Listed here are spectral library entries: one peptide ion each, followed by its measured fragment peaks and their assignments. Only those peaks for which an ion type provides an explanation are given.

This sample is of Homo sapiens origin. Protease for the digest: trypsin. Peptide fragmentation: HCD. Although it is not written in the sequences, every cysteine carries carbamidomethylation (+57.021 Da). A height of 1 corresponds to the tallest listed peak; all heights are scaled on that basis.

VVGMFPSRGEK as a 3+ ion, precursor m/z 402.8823
{120.081, 0.96} = imm F, {129.102, 0.09} = y_1-H2O, {130.087, 0.06} = y_1-NH3,
{147.113, 0.11} = y_1, {157.097, 0.04} = VG internal, {161.075, 0.22} = GM-CO internal,
{171.149, 0.91} = a_2, {189.070, 0.23} = GM internal, {199.145, 0.17} = b_2,
{256.166, 0.03} = b_3, {288.138, 0.07} = VGM internal, {336.137, 0.02} = GMF internal,
{527.257, 0.05} = PSRGE internal, {576.313, 0.08} = y_5, {655.352, 0.06} = y_6-H2O,
{656.342, 0.08} = y_6-NH3, {673.364, 1.00} = y_6, {803.413, 0.02} = y_7-NH3,
{820.432, 0.24} = y_7, {1008.494, 0.04} = y_9
Posterior probability: 99%

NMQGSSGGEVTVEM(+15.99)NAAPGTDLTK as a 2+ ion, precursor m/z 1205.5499
{101.071, 0.08} = imm Q, {218.096, 0.07} = a_2, {246.091, 0.06} = b_2,
{248.161, 0.04} = y_2, {361.245, 0.05} = y_3, {371.157, 0.04} = PGTD internal,
{374.150, 0.09} = b_3, {431.171, 0.05} = b_4, {476.272, 0.05} = y_4,
{484.240, 0.03} = PGTDL internal, {585.289, 0.04} = PGTDLT internal, {634.342, 0.04} = y_6,
{713.383, 0.06} = y_7-H2O, {731.394, 1.00} = y_7, {802.431, 0.20} = y_8,
{848.320, 0.04} = b_9, {873.469, 0.06} = y_9, {947.390, 0.05} = b_10,
{987.510, 0.06} = y_10, {1134.549, 0.05} = y_11, {1135.550, 0.05} = y_11 isotope,
{1199.595, 0.04} = y_12-CH4SO, {1200.595, 0.05} = y_12-CH4SO isotope, {1263.591, 0.11} = y_12,
{1264.594, 0.14} = y_12 isotope, {1362.660, 0.05} = y_13, {1363.664, 0.06} = y_13 isotope,
{1399.710, 0.04} = y_14-CH4SO, {1400.717, 0.06} = y_14-CH4SO isotope, {1463.708, 0.09} = y_14,
{1562.777, 0.03} = y_15
Posterior probability: 99%